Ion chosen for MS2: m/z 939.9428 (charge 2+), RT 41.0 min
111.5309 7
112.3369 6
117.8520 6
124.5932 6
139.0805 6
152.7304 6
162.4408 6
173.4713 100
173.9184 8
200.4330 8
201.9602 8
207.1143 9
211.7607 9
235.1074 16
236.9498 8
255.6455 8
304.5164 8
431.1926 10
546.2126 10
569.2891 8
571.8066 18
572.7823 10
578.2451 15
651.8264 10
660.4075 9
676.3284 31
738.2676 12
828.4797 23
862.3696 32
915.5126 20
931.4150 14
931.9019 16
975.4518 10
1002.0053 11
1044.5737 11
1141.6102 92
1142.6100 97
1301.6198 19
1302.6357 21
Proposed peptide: SFVDEC(+57.02)PESPASEAIIK
Certainty: 0.90
Modifications: carbamidomethylation on C6; Precursor mass error: -0.3 ppm; Share of listed intensity explained: 42%; Backbone bonds with an ion: 5 of 16; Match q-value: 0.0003; Order not fixed by the main ion series: S1-F2, V3-E5, P7-E8, P10-K17
Assignments:
207.11: a2
235.11: b2
431.19: b4-H2O
569.29: internal-PASEAI
578.25: b5
738.27: b6
828.48: y8
915.51: y9
1141.61: y11
1142.61: y11 isotope

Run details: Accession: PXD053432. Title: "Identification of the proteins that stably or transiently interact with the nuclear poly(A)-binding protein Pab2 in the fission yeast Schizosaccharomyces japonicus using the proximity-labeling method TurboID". The sample under study is from Schizosaccharomyces japonicus. Sample details: material: vegetative cells; genotype: Pab2-TurboID fusion; treatment: bait: Pab2-TurboID proximity labeling; extract: streptavidin enrichment of biotinylated proteins. Enzymatic digestion was performed using trypsin. Fragment spectra were generated by HCD and measured on Orbitrap Fusion.